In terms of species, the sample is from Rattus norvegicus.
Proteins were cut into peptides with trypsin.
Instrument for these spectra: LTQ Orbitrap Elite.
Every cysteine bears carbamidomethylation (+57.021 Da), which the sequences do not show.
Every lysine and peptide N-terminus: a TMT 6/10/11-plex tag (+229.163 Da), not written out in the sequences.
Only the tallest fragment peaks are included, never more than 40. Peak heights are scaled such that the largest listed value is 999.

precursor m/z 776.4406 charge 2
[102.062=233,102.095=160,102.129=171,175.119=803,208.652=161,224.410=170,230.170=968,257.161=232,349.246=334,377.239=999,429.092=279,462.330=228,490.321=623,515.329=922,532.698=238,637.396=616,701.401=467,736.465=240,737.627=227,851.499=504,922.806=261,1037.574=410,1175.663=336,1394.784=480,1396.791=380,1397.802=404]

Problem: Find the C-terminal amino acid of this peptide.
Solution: Residue: arginine (R).

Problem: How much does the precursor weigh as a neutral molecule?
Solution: M = (m/z − 1.00728) × 2 = 1550.867 Da.

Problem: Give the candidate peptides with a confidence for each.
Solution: FLFVDADQIVR [99%]

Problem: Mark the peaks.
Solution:
175.119,y1
230.170,tag ion
257.161,y2-NH3
349.246,a1
377.239,b1
462.330,a2
490.321,b2
515.329,y4
637.396,b3
701.401,y6
736.465,b4
851.499,b5
1037.574,b7
1175.663,y10

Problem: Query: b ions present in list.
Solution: b1, b2, b3, b4, b5 and b7.

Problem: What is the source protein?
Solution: UDP-glucose:glycoprotein glucosyltransferase 1 (Uggt1, Q9JLA3), residues 1354 to 1364; it is shared, with other genes numbering 1.

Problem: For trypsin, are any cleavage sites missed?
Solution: No missed sites.